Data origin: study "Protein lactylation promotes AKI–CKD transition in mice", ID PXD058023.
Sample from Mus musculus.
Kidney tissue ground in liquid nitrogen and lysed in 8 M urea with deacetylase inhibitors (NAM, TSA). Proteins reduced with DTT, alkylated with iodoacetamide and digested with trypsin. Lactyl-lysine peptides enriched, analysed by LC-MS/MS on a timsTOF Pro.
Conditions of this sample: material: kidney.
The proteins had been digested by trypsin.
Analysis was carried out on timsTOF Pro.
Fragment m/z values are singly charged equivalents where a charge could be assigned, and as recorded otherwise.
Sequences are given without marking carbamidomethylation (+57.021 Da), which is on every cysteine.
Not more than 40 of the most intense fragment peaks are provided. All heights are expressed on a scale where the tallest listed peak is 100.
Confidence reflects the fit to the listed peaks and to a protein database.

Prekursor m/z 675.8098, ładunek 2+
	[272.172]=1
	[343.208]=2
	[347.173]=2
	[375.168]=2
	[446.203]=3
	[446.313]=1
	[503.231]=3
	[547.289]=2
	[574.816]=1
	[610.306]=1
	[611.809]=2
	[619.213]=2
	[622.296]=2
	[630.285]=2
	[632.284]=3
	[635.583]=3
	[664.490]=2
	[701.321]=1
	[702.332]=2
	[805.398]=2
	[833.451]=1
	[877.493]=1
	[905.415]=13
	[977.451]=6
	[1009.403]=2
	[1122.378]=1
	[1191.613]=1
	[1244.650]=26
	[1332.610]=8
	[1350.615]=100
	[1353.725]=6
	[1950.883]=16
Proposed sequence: CK(hib)AGFAGDDAPR
Posterior probability: 40%
Could also be: -
Peak labels: 1350.62 (p); 905.42 (y9); 446.20 (b3); 503.23 (b4); 632.28 (b5-H2O); 375.17 (b2); 343.21 (y3); 347.17 (a2); 630.29 (y6); 701.32 (y7); 272.17 (y2)